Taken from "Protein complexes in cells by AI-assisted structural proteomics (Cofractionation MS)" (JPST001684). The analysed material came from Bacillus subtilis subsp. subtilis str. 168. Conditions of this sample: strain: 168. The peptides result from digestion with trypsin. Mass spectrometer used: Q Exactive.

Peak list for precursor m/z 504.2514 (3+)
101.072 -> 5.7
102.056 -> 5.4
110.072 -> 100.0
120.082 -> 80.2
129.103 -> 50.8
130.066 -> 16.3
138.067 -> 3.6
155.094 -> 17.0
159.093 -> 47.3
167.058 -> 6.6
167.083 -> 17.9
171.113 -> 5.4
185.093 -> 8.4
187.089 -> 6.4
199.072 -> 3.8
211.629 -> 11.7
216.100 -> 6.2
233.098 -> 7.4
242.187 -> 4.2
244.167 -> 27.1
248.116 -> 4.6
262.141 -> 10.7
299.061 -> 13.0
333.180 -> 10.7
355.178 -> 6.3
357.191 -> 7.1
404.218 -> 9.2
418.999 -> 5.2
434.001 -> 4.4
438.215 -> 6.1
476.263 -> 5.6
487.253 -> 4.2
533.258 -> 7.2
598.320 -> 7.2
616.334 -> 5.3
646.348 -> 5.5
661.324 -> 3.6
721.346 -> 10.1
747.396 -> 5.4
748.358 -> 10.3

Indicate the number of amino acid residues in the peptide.
The peptide has 14 residues.

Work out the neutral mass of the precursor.
1509.732 Da. Working: subtract the proton mass 1.00728 from the m/z, then multiply by 3.

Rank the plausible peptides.
KTVAESFSQEAADK
Reliability: 99%

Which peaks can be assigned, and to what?
imm F (120.08), y1-H2O (129.10), y3 (333.18), y2 (262.14), y7 (748.36), y4 (404.22), y5 (533.26), b6-H2O (598.32), imm Q (101.07), imm E (102.06), b6 (616.33), y6 (661.32)

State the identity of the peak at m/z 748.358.
The ion at m/z 748.358 is y7, corresponding to the last 7 residues (SQEAADK), charge 1+.

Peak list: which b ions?
b6.

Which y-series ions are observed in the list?
y2, y3, y4, y5, y6 and y7.